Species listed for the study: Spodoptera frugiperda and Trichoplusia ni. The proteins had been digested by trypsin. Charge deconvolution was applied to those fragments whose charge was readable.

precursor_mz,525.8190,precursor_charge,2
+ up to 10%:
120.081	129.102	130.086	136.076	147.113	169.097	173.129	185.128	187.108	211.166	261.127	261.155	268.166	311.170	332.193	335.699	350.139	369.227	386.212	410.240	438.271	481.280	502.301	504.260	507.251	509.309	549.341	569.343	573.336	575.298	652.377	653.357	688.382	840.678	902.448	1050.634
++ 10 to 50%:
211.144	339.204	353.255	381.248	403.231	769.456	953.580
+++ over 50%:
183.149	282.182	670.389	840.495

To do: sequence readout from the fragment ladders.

Precursor at m/z 525.8190 and 2+, hence neutral mass 1049.623 Da.

y series | from C-terminus | start H2O + H+ (19.018):
y1 147.113: +128.095 = K
y2 261.155: +114.042 = N
y3 332.193: +71.038 = A
y4 403.231: +71.038 = A
y5 502.301: +99.070 = V
y6 573.336: +71.035 = A
y7 670.389: +97.053 = P
y8 769.456: +99.067 = V
y9 840.495: +71.039 = A
y10 953.580: +113.085 = L/I
From the final y ion to the full peptide (MH+): 97.05 = P

b ladder from the N-terminus, baseline proton = 1.007:
b2 211.144: +210.137 = tentatively L/I + P, order unknown
b3 282.182: +71.038 = A
b4 381.248: +99.066 = V
b6 549.341: +168.093 = tentatively A + P, order unknown

With a calculated mass of 1049.623 Da, PIAVPAVAANK is the matched peptide. Caveat: nothing in these steps tells L from I.

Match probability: 0.99
Fragment assignments:
129.102,y1-18
130.086,y1-17
147.113,y1
169.097,int. PA
183.149,a2
185.128,int. IA
211.144,b2
261.155,y2
268.166,int. AVP
282.182,b3
332.193,y3
335.699,y7(2+)
339.204,int. AVPA
353.255,a4
381.248,b4
403.231,y4
410.240,int. PAVAA
502.301,y5
549.341,b6
573.336,y6
653.357,y7-17
670.389,y7
769.456,y8
840.495,y9
953.580,y10
1050.634,prec